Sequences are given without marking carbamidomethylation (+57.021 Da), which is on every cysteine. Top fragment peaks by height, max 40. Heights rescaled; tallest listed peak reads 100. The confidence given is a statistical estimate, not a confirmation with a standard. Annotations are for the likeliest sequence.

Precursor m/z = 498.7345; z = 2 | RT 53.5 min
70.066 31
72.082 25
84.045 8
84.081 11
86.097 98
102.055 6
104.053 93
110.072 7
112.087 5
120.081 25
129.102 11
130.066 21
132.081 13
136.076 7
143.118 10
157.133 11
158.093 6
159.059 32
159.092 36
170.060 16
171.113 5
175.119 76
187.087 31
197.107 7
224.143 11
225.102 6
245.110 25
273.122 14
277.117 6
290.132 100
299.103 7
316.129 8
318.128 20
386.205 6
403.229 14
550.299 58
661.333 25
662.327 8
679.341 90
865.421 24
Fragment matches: y1 175.119 | y3 403.229 | y4 550.299 | y5 679.341 | y6 865.421 | b2 318.128 | y1-NH3 158.093 | y2-NH3 273.122 | y3-NH3 386.205 | y5-H2O 661.333 | a2 290.132 | int(EF) 277.117 | int(WE) 316.129 | Imm-E-H2O 84.045 | Imm-L/I 86.097 | Imm-E 102.055 | Imm-M 104.053 | Imm-R-NH3 112.087 | Imm-F 120.081 | Imm-W 159.092
Plausible peptides:
1) MWEFLDR (near certain, 99%)
Theoretical neutral mass: 995.4535 Da
Bonds covered: 5 of 6
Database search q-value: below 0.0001
Protein: Large ribosomal subunit protein uL5 (rplE, A0ABY6IA52)
Organism: Streptomyces peucetius
Neutral mass: 995.454 Da

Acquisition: Source organism: Streptomyces peucetius subsp. caesius. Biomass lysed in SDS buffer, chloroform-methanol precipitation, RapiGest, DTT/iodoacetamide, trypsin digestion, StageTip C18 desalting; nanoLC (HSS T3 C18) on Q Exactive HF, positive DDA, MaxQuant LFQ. Proteins were subjected to digestion with trypsin. Instrument and fragmentation method: Q Exactive HF, HCD.